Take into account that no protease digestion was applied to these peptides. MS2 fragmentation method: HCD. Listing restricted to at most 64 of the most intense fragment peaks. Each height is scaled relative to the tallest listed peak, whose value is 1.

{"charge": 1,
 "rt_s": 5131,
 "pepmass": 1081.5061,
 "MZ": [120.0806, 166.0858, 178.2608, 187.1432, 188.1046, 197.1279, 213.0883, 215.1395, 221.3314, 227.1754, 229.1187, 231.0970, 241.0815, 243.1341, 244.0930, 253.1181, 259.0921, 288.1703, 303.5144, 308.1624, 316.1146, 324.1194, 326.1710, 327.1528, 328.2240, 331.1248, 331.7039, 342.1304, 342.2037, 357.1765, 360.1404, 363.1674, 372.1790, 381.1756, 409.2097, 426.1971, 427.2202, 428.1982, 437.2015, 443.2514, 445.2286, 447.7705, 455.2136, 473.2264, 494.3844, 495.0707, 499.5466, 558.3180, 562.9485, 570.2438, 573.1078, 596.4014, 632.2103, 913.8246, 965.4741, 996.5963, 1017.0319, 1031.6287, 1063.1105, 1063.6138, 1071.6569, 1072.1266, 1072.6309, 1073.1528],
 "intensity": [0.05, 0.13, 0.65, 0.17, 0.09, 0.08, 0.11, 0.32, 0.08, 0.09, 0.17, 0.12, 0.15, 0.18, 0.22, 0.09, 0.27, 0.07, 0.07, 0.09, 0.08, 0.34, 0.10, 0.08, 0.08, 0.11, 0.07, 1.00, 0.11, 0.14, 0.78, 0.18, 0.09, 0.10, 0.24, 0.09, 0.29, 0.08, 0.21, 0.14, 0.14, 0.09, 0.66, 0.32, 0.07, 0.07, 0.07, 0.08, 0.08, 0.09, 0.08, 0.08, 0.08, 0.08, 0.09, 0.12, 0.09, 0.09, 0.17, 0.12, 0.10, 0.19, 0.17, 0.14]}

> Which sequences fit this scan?
EETLLDQSF (confidence 99%)

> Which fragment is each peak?
imm(F) (120.08); y1 (166.09); a2 (231.10); y2 (253.12); b2 (259.09); TLL internal (328.22); DQS internal (331.12); LLD internal (342.20); LDQ internal (357.18); b3 (360.14); y3-H2O (363.17); y3 (381.18); TLLD internal (443.25); a4 (445.23); b4-H2O (455.21); b4 (473.23)

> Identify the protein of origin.
TIMELESS-interacting protein (TIPIN, Q9BVW5), residues 275 to 283.

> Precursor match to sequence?
Error in ppm: +1.2 (calculated m/z 1081.5048).